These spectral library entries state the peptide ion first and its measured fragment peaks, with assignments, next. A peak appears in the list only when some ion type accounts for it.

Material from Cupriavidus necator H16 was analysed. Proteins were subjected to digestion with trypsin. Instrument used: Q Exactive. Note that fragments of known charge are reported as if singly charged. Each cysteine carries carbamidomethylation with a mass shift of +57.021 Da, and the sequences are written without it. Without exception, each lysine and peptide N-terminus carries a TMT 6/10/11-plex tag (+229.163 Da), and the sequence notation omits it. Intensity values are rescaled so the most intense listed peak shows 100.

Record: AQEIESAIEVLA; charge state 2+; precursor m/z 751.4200
{102.056, 18} Imm-E;
{141.067, 2} internal-SA-H2O;
{159.078, 2} internal-SA;
{185.130, 6} y2-H2O;
{185.166, 9} internal-VL-CO;
{199.073, 14} internal-ES-H2O;
{201.125, 7} internal-EV-CO;
{203.140, 14} y2;
{213.161, 7} internal-VL;
{215.140, 4} internal-EI-CO;
{217.083, 3} internal-ES;
{229.120, 7} internal-EV;
{230.172, 8} whole tag;
{243.136, 18} internal-EI;
{272.162, 3} internal-SAI;
{273.214, 2} a1;
{301.209, 7} b1;
{314.173, 2} internal-AIE;
{401.205, 2} internal-IESA;
{429.269, 9} b2;
{530.316, 5} a3;
{558.311, 60} b3;
{643.401, 16} a4;
{653.384, 5} b4-H2O;
{671.396, 71} b4;
{772.443, 3} a5;
{782.428, 4} b5-H2O;
{800.438, 61} b5;
{859.476, 5} a6;
{869.460, 100} b6-H2O;
{887.470, 55} b6;
{930.512, 8} a7;
{940.498, 62} b7-H2O;
{958.507, 100} b7;
{1043.596, 2} a8;
{1071.591, 22} b8;
{1172.642, 2} a9;
{1200.634, 31} b9;
{1299.706, 2} b10
Probability: 0.99